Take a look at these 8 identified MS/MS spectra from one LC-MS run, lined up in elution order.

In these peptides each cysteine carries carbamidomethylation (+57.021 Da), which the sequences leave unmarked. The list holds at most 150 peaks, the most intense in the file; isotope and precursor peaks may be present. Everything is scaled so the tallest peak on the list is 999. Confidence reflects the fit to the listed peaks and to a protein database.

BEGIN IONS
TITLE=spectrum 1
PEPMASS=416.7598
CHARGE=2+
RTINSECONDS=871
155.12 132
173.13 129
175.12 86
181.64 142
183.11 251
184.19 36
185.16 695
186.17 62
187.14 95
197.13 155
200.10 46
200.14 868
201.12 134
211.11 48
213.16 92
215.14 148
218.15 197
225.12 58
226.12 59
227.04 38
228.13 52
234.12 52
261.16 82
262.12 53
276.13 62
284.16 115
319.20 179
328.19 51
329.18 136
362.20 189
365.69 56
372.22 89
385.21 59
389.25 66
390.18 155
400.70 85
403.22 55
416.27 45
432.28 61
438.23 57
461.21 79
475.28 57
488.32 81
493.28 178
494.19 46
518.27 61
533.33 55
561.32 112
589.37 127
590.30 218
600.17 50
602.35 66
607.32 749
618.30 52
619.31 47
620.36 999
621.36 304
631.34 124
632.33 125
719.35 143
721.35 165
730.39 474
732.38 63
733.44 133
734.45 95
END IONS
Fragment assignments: 218.15 y2 +AK, 319.20 y3 +T, 432.28 y4 +L, 533.33 y5 +T, 620.36 y6 +S, 733.44 y7 +I, 213.16 b2 +VI, 200.14 y2-H2O, 201.12 y2-NH3, 602.35 y6-H2O, 185.16 a2, 403.22 int. STLT, 186.17 a2+i, 621.36 y6+i
Candidate peptides:
* VISTLTAK (0.99)
Measured neutral mass: 831.505 Da

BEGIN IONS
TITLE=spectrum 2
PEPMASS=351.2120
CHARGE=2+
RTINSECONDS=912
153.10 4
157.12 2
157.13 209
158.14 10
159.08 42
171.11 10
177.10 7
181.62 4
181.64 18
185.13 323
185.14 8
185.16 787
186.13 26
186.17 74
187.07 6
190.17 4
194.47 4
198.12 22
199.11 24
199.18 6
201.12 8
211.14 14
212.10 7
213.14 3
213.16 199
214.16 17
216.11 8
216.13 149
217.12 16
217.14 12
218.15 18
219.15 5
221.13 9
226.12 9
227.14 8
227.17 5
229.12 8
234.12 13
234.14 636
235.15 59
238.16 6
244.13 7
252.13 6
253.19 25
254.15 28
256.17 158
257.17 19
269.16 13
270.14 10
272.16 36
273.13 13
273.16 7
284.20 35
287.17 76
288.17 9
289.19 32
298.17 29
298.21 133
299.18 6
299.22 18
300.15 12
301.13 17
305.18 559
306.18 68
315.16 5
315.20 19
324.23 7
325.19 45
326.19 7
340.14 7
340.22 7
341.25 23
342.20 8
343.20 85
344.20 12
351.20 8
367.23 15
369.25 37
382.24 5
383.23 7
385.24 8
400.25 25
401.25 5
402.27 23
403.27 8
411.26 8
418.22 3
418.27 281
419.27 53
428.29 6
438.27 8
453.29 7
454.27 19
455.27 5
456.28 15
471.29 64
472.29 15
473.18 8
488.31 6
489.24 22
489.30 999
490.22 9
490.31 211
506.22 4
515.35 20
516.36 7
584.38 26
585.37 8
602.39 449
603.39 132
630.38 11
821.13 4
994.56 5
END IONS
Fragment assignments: 218.15 y2 +AK, 289.19 y3 +A, 402.27 y4 +L, 515.35 y5 +L, 630.38 y6 +D, 187.07 b2 +AD, 300.15 b3 +L, 201.12 y2-NH3, 385.24 y4-NH3, 159.08 a2, 272.16 a3, 219.15 y2+i, 273.16 a3+i, 403.27 y4+i, 516.36 y5+i
Candidate peptides:
* ADLLAAK (0.90)
Measured neutral mass: 700.409 Da

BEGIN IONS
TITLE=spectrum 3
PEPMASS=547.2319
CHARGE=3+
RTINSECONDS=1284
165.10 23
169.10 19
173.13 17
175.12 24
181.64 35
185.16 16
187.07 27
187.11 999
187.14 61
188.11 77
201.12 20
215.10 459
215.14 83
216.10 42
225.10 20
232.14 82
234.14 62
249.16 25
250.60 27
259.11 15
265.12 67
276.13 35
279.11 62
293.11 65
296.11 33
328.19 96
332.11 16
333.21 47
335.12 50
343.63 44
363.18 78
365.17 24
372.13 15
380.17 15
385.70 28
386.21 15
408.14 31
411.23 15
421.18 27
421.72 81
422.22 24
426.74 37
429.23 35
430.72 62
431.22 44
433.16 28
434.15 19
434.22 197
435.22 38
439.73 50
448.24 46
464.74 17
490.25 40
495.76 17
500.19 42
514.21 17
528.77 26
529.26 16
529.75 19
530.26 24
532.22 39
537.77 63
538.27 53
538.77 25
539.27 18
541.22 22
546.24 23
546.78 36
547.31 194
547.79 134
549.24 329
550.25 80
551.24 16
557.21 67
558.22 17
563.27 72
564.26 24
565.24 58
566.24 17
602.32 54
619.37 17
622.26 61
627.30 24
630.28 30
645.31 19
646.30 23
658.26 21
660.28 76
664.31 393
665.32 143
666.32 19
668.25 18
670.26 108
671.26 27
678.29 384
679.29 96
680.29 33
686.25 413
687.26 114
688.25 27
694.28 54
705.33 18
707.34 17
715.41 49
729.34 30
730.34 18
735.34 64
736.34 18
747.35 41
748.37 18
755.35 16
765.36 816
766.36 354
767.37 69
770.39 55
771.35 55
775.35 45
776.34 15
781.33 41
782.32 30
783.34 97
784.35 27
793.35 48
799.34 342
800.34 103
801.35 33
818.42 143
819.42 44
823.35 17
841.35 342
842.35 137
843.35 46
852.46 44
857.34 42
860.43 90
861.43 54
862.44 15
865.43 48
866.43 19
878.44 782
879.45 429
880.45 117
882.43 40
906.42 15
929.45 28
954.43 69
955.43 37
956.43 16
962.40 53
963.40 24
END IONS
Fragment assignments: 175.12 y1 +R, 232.14 y2 +G, 363.18 y3 +M, 434.22 y4 +A, 549.24 y5 +D, 678.29 y6 +E, 841.35 y7 +Y, 421.18 y7²⁺, 954.43 y8 +I, 225.10 b2 +HS, 372.13 b3 +M[Oxidation], 500.19 b4 +Q, 250.60 b4²⁺, 557.21 b5 +G, 279.11 b5²⁺, 686.25 b6 +E, 343.63 b6²⁺, 799.34 b7 +I, 962.40 b8 +Y, 532.22 y5-NH3, 660.28 y6-H2O, 622.26 b6-CH4SO, 668.25 b6-H2O, 335.12 b6-NH3²⁺, 735.34 b7-CH4SO, 781.33 b7-H2O, 782.32 b7-NH3, 658.26 a6, 408.14 int. YED, 435.22 y4+i, 550.25 y5+i, 558.22 b5+i, 679.29 y6+i, 680.29 y6+2i, 687.26 b6+i, 688.25 b6+2i, 736.34 b7-CH4SO+i, 800.34 b7+i, 801.35 b7+2i, 842.35 y7+i, 843.35 y7+2i, 955.43 y8+i, 956.43 y8+2i, 963.40 b8+i
Candidate peptides:
* HSM[Oxidation]QGEIYEDAMGR (0.99)
Measured neutral mass: 1638.674 Da

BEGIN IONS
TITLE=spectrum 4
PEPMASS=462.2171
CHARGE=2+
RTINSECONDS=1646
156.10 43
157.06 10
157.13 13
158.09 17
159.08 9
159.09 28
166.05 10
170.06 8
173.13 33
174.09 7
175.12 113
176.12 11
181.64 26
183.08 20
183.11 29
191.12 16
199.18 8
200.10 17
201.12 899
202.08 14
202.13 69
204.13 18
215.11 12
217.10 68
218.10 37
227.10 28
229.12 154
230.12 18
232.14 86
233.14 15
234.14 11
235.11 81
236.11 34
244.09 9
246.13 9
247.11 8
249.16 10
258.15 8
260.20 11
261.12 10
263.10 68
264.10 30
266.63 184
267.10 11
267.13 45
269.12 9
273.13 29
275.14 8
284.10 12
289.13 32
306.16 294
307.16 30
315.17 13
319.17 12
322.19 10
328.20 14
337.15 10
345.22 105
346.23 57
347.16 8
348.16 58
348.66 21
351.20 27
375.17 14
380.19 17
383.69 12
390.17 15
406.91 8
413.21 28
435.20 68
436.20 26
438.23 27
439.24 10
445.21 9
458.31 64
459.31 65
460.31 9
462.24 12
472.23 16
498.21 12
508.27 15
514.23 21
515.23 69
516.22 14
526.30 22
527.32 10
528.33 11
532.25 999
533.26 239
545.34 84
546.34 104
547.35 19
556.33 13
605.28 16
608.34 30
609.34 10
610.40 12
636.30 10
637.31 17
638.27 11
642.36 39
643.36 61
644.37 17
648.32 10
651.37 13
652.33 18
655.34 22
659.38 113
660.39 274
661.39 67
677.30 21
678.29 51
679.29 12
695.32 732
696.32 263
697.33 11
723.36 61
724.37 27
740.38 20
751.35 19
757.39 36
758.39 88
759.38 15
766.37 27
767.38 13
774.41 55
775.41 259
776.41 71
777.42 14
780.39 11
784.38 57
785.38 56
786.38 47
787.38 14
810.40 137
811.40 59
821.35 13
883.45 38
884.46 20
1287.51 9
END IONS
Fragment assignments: 175.12 y1 +R, 306.16 y2 +M, 435.20 y3 +E, 532.25 y4 +P, 266.63 y4²⁺, 695.32 y5 +Y, 348.16 y5²⁺, 229.12 b2 +DI, 158.09 y1-NH3, 289.13 y2-NH3, 515.23 y4-NH3, 677.30 y5-H2O, 678.29 y5-NH3, 201.12 a2, 227.10 int. PE, 261.12 int. YP, 390.17 int. YPE, 176.12 y1+i, 202.13 a2+i, 230.12 b2+i, 267.13 y4²⁺+i, 307.16 y2+i, 348.66 y5²⁺+i, 436.20 y3+i, 533.26 y4+i, 679.29 y5-NH3+i, 696.32 y5+i, 697.33 y5+2i
Candidate peptides:
* DIYPEMR (0.99)
Measured neutral mass: 922.420 Da
Likely also present: FDNSLIGR/2 at m/z 461.24, with 232.14 y2, 263.10 b2, 345.22 y3, 458.31 y4, 545.34 y5, 659.38 y6, 774.41 y7

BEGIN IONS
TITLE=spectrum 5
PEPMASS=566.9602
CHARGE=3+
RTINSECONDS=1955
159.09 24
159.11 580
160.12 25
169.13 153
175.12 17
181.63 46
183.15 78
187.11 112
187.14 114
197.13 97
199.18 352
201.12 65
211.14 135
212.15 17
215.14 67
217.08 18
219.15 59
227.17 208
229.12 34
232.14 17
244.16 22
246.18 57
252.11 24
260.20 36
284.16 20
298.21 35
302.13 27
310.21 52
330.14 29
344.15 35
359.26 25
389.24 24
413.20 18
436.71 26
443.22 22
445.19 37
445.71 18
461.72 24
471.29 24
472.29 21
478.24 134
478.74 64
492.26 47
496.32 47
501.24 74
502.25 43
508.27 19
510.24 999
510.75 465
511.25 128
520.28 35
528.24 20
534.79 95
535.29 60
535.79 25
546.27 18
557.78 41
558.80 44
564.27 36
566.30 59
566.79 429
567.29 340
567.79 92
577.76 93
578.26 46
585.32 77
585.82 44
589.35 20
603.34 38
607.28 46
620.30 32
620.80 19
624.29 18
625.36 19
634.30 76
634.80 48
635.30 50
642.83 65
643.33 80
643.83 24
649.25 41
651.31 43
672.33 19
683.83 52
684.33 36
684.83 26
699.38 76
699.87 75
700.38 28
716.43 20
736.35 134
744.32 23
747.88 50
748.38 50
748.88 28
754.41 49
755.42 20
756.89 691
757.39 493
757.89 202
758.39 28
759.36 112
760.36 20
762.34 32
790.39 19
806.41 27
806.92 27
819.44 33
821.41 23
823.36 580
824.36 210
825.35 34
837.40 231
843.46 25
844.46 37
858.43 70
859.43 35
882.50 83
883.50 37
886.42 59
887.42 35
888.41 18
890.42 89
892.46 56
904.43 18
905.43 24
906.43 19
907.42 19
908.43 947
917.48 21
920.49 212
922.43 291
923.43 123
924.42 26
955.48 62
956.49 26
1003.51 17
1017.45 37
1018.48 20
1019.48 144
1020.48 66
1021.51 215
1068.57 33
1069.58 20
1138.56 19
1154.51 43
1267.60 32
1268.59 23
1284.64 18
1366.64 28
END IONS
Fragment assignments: 246.18 y2 +VK, 359.26 y3 +L, 496.32 y4 +H, 625.36 y5 +E, 754.41 y6 +E, 882.50 y7 +K, 1068.57 y8 +W, 534.79 y8²⁺, 585.32 y9²⁺ +T, 1284.64 y10 +D, 642.83 y10²⁺, 699.38 y11²⁺ +L, 756.89 y12²⁺ +D, 806.41 y13²⁺ +V, 187.11 b2 +SV, 302.13 b3 +D, 747.88 y12-H2O²⁺, 159.11 a2, 344.15 int. DLD, 445.19 int. DLDT, 159.09 imm W, 160.12 a2+i, 535.29 y8²⁺+i, 535.79 y8²⁺+2i, 585.82 y9²⁺+i, 643.33 y10²⁺+i, 643.83 y10²⁺+2i, 699.87 y11²⁺+i, 700.38 y11²⁺+2i, 748.38 y12-H2O²⁺+i, 748.88 y12-H2O²⁺+2i, 757.39 y12²⁺+i, 757.89 y12²⁺+2i, 758.39 y12²⁺+3i, 806.92 y13²⁺+i, 883.50 y7+i, 1069.58 y8+i
Candidate peptides:
* SVDLDTWKEEHLVK (0.99)
Measured neutral mass: 1697.859 Da

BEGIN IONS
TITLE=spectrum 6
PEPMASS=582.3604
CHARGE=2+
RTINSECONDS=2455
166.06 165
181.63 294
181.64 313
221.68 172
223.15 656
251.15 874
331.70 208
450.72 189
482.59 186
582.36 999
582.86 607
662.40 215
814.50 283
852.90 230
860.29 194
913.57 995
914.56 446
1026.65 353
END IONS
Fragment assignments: 814.50 y7, 913.57 y8 +V, 1026.65 y9 +L, 251.15 b2 +HL, 662.40 b6, 331.70 b6²⁺, 223.15 a2, 582.36 precursor²⁺, 582.86 precursor²⁺+i, 914.56 y8+i
Candidate peptides:
* HLVALQLLEK (0.90)
Measured neutral mass: 1162.706 Da

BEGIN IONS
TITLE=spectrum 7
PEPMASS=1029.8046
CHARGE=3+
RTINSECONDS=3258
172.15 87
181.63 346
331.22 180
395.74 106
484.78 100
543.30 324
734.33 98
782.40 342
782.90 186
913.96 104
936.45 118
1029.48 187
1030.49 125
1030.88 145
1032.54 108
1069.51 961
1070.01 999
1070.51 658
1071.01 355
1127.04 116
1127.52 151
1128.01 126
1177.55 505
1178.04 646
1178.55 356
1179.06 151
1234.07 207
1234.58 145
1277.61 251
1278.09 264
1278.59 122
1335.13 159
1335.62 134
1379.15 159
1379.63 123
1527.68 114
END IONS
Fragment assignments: 331.22 y2 +RR, 543.30 y4 +PD, 1069.51 y18²⁺, 1127.04 y19²⁺ +D, 1177.55 y20²⁺ +T, 1234.07 y21²⁺ +I, 1277.61 y22²⁺ +S, 734.33 b8, 1070.01 y18²⁺+i, 1070.51 y18²⁺+2i, 1071.01 y18²⁺+3i, 1178.04 y20²⁺+i, 1178.55 y20²⁺+2i, 1179.06 y20²⁺+3i, 1234.58 y21²⁺+i
Candidate peptides:
* GSSTSNSITDPESSYLNSNDLLFDPDRR (0.90)
Measured neutral mass: 3086.392 Da

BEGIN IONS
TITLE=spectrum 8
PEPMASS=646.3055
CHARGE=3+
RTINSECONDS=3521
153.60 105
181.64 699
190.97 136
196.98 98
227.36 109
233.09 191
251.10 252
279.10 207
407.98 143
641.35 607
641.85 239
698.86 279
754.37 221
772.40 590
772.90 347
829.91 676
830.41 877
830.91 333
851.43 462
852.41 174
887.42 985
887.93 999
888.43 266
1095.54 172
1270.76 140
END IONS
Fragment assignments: 641.35 y10²⁺, 698.86 y11²⁺ +D, 772.40 y12²⁺ +F, 829.91 y13²⁺ +D, 887.42 y14²⁺ +D, 279.10 b2 +YD, 251.10 a2, 641.85 y10²⁺+i, 772.90 y12²⁺+i, 830.41 y13²⁺+i, 830.91 y13²⁺+2i, 887.93 y14²⁺+i, 888.43 y14²⁺+2i
Candidate peptides:
* YDDFDGIRYDEIIFR (0.90)
Measured neutral mass: 1935.895 Da

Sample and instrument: Species sampled: Saccharomyces cerevisiae. Sample conditions: strain: BY4741; material: isolated vacuoles; genotype: vps35 deletion; time: stationary phase. Cleaved with trypsin. MS/MS on Orbitrap Eclipse, fragmentation by HCD.